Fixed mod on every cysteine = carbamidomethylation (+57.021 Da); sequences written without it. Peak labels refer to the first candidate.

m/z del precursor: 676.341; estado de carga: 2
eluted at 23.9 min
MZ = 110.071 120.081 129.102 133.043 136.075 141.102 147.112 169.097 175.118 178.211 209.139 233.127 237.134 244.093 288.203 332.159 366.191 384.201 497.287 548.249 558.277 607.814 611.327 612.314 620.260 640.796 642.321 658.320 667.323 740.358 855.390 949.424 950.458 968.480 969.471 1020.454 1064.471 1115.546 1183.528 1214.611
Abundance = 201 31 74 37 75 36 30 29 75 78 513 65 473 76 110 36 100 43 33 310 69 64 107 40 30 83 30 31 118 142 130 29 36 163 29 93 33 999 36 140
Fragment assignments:
110.071	immonium H
120.081	immonium F
175.118	y1
209.139	a2
237.134	b2
288.203	y2
366.191	b3-H2O
384.201	b3
497.287	b4
558.277	y9²⁺
607.814	y10²⁺
611.327	y5
612.314	b5
740.358	y6
855.390	y7
950.458	y8-H2O
968.480	y8
969.471	y8+i
1064.471	b9
1115.546	y9
1214.611	y10
Best hit: HVFIDEHGEIR - 0.99
Chemical formula: C60H90N18O18; Monoisotopic mass: 1350.6680 Da; Intensity explained: 73%; Bonds covered: 8 of 10; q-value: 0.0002; Precursor neutral mass: 1350.667 Da; Residues the ladder does not order: H7-E9

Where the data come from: Conditions of this sample: run type: standard; material: synthetic tryptic peptide pool. Precursors were fragmented using HCD; instrument: Orbitrap Fusion ETD. The peptides are synthetic standards.